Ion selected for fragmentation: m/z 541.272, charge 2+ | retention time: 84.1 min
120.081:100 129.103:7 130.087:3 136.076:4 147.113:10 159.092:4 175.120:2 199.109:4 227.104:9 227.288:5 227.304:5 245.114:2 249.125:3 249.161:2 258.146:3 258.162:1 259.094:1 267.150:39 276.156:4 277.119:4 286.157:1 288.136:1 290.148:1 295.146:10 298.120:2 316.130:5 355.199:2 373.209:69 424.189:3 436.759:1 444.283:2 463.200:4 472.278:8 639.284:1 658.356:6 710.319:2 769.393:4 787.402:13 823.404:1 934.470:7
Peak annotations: 120.081 = F immonium, 373.209 = y3+, 267.150 = a2+, 787.402 = y6+, 295.146 = b2+, 147.113 = y1+, 227.104 = int(PE), 472.278 = y4+, 934.470 = y7+, 129.103 = y1-H2O+, 658.356 = y5+, 316.130 = int(EW), 159.092 = W immonium, 463.200 = int(FEW), 199.109 = int(PE-CO), 769.393 = y6-H2O+, 277.119 = int(FE), 276.156 = y2+, 424.189 = b3+, 258.146 = y2-H2O+, 249.125 = int(FE-CO), 130.087 = y1-NH3+, 298.120 = int(EW-H2O), 355.199 = y3-H2O+, 288.136 = int(EW-CO), 286.157 = int(WV), 258.162 = int(WV-CO)
Possible sequences: {"FFEWVPEK": "99%"}
Modifications: none
Molecular formula: C55H72N10O13
Intensity explained: 92%
Bond coverage: 7 of 7
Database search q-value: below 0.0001
Observed mass: 1080.529 Da
Order not fixed by the main ion series: none

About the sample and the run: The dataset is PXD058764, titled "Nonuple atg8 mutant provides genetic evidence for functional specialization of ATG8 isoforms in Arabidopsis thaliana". Sample origin: Arabidopsis thaliana. Experimental condition: strain: Col-0; material: seedlings, 7-day-old; extract: streptavidin pull-down of biotinylated proteins, on-bead trypsin digest. The protease used was trypsin. Acquired on Orbitrap Exploris 480 with HCD.